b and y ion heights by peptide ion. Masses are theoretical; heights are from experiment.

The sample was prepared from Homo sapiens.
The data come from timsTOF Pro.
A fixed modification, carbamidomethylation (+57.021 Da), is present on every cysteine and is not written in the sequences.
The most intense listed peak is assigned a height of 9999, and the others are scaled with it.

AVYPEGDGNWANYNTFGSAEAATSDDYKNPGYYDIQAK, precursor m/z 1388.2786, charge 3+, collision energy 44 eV
(346.208;4799) [y3]
(730.364;7402) [y12++]
(903.384;3899) [b9]
(1154.024;8197) [y21++]
(1256.069;9999) [y23++]
(1459.722;7299) [y12]
(1537.686;7900) [y28++]

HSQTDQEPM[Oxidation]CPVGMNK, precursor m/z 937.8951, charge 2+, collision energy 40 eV
(353.157;4348) [b3]
(569.231;9999) [b5]
(645.339;7480) [y6]
(805.370;782) [y7]
(826.333;6694) [b7]
(1049.458;7651) [y9]
(1178.500;3652) [y10]
(1522.633;4870) [y13]

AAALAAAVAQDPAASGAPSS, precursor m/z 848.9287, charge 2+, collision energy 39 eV
(290.135;6850) [y3]
(327.203;9667) [b4]
(398.240;3757) [b5]
(418.193;3481) [y5]
(469.277;2430) [b6]
(505.225;3039) [y6]
(540.314;6850) [b7]
(576.262;4419) [y7]
(639.382;9999) [b8]
(710.420;5468) [b9]
(744.352;4309) [y9]
(838.478;6684) [b10]
(859.379;1824) [y10]
(953.505;4531) [b11]
(987.438;4253) [y11]
(1058.475;5634) [y12]
(1121.595;7568) [b13]
(1157.543;3093) [y13]
(1192.632;6352) [b14]
(1407.723;2209) [b17]

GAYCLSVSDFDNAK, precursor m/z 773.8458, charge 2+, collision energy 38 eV
(292.129;5561) [b3]
(332.193;5317) [y3]
(447.220;3122) [y4]
(452.160;5219) [b4]
(565.244;2488) [b5]
(594.288;3415) [y5]
(652.276;3366) [b6]
(709.315;1902) [y6]
(796.347;8778) [y7]
(838.376;3269) [b8]
(895.416;3610) [y8]
(982.448;9999) [y9]
(1095.532;2683) [y10]
(1255.562;6586) [y11]

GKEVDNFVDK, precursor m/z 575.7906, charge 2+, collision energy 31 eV
(315.166;6640) [b3]
(361.208;5034) [y3]
(508.277;4526) [y4]
(622.320;7299) [y5]
(737.346;4233) [y6]
(836.415;5986) [y7]
(889.441;8539) [b8]
(965.457;9999) [y8]

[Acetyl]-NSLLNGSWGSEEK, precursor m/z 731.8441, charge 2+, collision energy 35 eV
(276.155;8539) [y2]
(470.261;9999) [b4]
(549.251;5693) [y5]
(879.384;3403) [y8]
(993.427;4167) [y9]
(1106.511;7568) [y10]

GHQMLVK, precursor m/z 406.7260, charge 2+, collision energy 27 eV
(359.265;3376) [y3]
(454.187;7948) [b4]
(490.306;8344) [y4]
(567.271;4965) [b5]
(618.364;9999) [y5]

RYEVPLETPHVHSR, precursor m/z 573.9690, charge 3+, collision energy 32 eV
(399.210;2946) [y3]
(417.222;4638) [y7++]
(449.214;5410) [b3]
(498.278;6088) [y4]
(548.283;3381) [b4]
(635.337;4880) [y5]
(636.346;3913) [y11++]
(732.390;9999) [y6]
(758.420;7778) [b6]
(833.438;2946) [y7]
(887.462;4250) [b7]
(962.480;3332) [y8]
(988.510;5024) [b8]
(1271.686;435) [y11]

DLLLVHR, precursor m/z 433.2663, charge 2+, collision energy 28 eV
(312.178;3755) [y2]
(342.202;2676) [b3]
(411.246;8847) [y3]
(455.286;3755) [b4]
(524.330;6396) [y4]
(554.355;4013) [b5]
(637.414;9999) [y5]

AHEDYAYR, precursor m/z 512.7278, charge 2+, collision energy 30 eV
(209.103;5766) [b2]
(338.146;3235) [b3]
(338.182;9999) [y2]
(409.219;3589) [y3]
(453.173;5058) [b4]
(572.283;8998) [y4]
(616.236;4707) [b5]
(687.273;3823) [b6]
(687.310;3940) [y5]
(816.352;9530) [y6]
(953.411;3235) [y7]

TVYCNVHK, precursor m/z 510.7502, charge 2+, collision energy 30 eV
(284.172;5903) [y2]
(383.240;4665) [y3]
(497.283;5048) [y4]
(524.217;3618) [b4]
(638.260;3078) [b5]
(657.314;4126) [y5]
(820.377;9999) [y6]
(919.445;2317) [y7]

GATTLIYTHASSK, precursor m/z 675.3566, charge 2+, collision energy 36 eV
(392.214;9999) [y4]
(444.245;2773) [b5]
(529.273;8027) [y5]
(630.321;8393) [y6]
(793.384;4963) [y7]
(906.468;4160) [y8]
(1019.552;7519) [y9]
(1120.600;8319) [y10]

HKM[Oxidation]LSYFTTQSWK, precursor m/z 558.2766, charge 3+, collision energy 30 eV
(449.227;8969) [y7++]
(563.273;4128) [b9++]
(630.817;9999) [y10++]
(649.330;5356) [y5]
(750.378;8837) [y6]
(776.376;7031) [b6]

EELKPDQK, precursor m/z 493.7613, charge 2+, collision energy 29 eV
(390.198;5790) [y3]
(487.251;9999) [y4]
(597.324;4502) [b5]
(615.346;3508) [y5]
(712.351;4853) [b6]
(728.430;6025) [y6]